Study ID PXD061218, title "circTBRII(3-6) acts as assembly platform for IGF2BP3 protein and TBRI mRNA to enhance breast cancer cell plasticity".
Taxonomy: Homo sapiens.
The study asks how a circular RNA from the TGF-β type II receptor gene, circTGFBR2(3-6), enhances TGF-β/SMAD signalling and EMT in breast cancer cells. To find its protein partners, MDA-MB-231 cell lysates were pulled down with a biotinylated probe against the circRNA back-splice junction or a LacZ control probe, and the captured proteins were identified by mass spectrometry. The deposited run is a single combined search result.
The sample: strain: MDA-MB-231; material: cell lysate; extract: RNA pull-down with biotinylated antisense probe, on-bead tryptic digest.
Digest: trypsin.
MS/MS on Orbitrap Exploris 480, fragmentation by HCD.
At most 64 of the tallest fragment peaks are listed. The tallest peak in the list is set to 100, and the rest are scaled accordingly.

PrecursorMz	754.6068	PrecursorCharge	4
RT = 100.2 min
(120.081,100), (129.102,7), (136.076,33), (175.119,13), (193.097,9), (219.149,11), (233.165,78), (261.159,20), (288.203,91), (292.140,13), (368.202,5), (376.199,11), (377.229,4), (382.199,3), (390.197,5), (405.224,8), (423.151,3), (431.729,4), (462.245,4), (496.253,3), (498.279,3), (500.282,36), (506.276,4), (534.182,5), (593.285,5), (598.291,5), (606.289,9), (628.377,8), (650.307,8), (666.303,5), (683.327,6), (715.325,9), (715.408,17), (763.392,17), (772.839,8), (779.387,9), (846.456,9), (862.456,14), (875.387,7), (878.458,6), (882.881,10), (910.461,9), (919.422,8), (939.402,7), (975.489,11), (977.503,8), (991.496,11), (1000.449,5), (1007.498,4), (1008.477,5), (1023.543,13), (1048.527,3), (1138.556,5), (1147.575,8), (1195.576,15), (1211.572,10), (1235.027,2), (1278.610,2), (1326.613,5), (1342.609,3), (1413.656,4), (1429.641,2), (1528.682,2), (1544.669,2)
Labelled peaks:
y1 +R: 175.119
y2 +L: 288.203
y4 +PD: 500.282
y5 +K: 628.377
y6 +S: 715.408
y7 +M: 846.456
y8 +E: 975.489
y9 +Y: 1138.556
y10 +G: 1195.576
y10²⁺: 598.291
y11 +M[Oxidation]: 1342.609
y12 +S: 1429.641
y12²⁺: 715.325
y13 +D: 1544.669
y13²⁺: 772.839
y15²⁺ +GY: 882.881
b2 +FL: 261.159
b9: 910.461
b10 +L: 1023.543
y11-CH4SO: 1278.610
y12-CH4SO²⁺: 683.327
a2: 233.165
PGH internal: 292.140
LPGH internal: 405.224
GYDS internal: 423.151
PGHLG internal: 462.245
PGHLGM internal: 593.285
immonium F: 120.081
immonium Y: 136.076
Possible identities: {"FLPGHLGMGLVEGYDSM[Oxidation]GYEMSKPDLR": "90%", "FLPGHLGMGLVEGYDSMGYEM[Oxidation]SKPDLR": "5%"}
The fragments leave the site open.
Mods: oxidation on M17; Formula: C133H203N33O41S3; Precursor error: +0.2 ppm; Matched intensity: 70%; Cleavages seen: 16 of 26; Protein: DNA topoisomerase 3-alpha (TOP3A, Q13472)